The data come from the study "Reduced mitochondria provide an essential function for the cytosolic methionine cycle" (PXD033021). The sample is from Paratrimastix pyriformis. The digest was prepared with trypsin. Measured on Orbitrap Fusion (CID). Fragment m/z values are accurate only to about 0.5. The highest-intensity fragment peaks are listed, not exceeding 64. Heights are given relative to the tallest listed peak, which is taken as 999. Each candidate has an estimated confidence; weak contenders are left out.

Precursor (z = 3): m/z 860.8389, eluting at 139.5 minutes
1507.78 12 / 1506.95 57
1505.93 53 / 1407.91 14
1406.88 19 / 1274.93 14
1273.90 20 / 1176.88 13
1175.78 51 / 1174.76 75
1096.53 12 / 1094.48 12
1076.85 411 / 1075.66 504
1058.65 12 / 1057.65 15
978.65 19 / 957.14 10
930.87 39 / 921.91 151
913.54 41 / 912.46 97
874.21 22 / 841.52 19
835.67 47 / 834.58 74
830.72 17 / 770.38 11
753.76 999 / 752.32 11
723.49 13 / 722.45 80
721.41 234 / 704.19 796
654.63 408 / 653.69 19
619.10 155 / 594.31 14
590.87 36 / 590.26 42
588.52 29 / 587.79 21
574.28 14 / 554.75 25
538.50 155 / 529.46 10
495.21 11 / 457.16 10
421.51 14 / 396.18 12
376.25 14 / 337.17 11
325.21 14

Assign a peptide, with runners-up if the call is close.
(tmt)-MAAAPVAAPVAGAVVPGSLPTFK(tmt), 99%

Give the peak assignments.
y8²⁺ 538.50, y9²⁺ 587.79, b11²⁺ 590.26, b12²⁺ 619.10, b13²⁺ 654.63, b14²⁺ 704.19, y4 721.41, y4+i 722.45, b15²⁺ 753.76, y5 834.58, y5+i 835.67, b7 841.52, b18²⁺ 874.21, b8 912.46, b8+i 913.54, b19-H2O²⁺ 921.91, b19²⁺ 930.87, y8 1075.66, y8+i 1076.85, y9 1174.76, y9+i 1175.78, y10 1273.90, y10+i 1274.93, b14 1406.88, b14+i 1407.91, b15 1505.93, b15+i 1506.95

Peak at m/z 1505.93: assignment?
The ion b15 accounts for m/z 1505.93: the first 15 residues (MAAAPVAAPVAGAVV), charge 1+.

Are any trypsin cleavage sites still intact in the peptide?
No missed cleavages.

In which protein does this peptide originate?
GTP-binding nuclear protein (PAPYR_169, A0ABQ8UYU6), residues 14 to 36.